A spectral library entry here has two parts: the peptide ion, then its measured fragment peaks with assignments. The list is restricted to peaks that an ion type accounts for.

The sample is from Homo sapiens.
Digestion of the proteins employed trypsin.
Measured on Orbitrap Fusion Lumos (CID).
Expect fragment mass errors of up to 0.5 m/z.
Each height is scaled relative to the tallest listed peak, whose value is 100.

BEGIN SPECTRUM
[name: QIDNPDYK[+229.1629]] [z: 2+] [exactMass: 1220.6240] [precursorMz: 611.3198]
#m/z (Th),I(rel) [%],assignment
214.13,3,a2
242.05,3,b2
339.16,2,b3-H2O
376.23,44,y1
377.22,3,y1 isotope
433.25,4,y5++
453.19,3,b4-H2O
454.15,11,b4-NH3
455.11,3,b4-NH3 isotope
471.16,9,b4
472.19,2,b4 isotope
539.28,16,y2
540.35,3,y2 isotope
602.50,100,precursor-H2O++
654.30,5,y3
666.21,11,b6-NH3
667.16,3,b6-NH3 isotope
683.26,2,b6
733.36,5,y4-H2O
751.35,50,y4
752.42,13,y4 isotope
829.27,7,b7-NH3
830.24,2,b7-NH3 isotope
846.32,3,b7
865.42,5,y5
866.38,2,y5 isotope
980.44,16,y6
981.39,4,y6 isotope
END SPECTRUM
ID confidence: 0.99

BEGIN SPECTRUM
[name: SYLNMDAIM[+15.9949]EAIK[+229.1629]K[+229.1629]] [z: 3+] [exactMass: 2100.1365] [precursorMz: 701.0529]
#m/z (Th),I(rel) [%],assignment
223.09,12,a2
251.13,11,b2
364.03,7,b3
367.22,68,y2++
376.28,63,y1
377.19,10,y1 isotope
423.75,31,y3++
459.36,15,y4++
478.21,7,b4
523.93,11,y5++
592.20,7,b5-NH3
597.44,57,y6++
609.27,10,b5
617.75,61,y12+++
653.90,34,y7++
689.21,29,y8++
724.14,7,b6
746.96,100,y9++
812.57,60,y10++
854.49,22,b13-H2O++
860.69,10,y11-H2O++
863.20,86,b13++
869.55,97,y11++
891.42,8,b8-NH3
908.43,7,b8
926.13,41,y12++
1255.44,6,b11
1368.64,12,b12
END SPECTRUM
ID confidence: 0.99